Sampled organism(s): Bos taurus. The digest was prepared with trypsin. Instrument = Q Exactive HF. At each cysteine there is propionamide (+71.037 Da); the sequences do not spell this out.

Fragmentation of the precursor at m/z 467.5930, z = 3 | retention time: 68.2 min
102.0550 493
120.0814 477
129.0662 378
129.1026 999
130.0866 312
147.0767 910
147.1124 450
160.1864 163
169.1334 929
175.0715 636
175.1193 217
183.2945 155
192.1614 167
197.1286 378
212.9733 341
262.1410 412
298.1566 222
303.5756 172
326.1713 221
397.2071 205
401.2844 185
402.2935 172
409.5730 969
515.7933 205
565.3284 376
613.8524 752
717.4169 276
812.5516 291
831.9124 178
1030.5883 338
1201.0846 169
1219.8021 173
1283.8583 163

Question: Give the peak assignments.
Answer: 147.1124 y1 | 262.1410 y2 | 717.4169 y6 | 1030.5883 y9 | 515.7933 y9++ | 565.3284 y10++ | 613.8524 y11++ | 409.5730 y11+++ | 175.0715 b2 | 129.1026 y1-H2O | 130.0866 y1-NH3 | 147.0767 a2 | 326.1713 PVE internal | 397.2071 PVEA internal | 102.0550 imm(E)

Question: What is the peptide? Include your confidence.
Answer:
1. SSPVEALKDLVDK, probability 0.99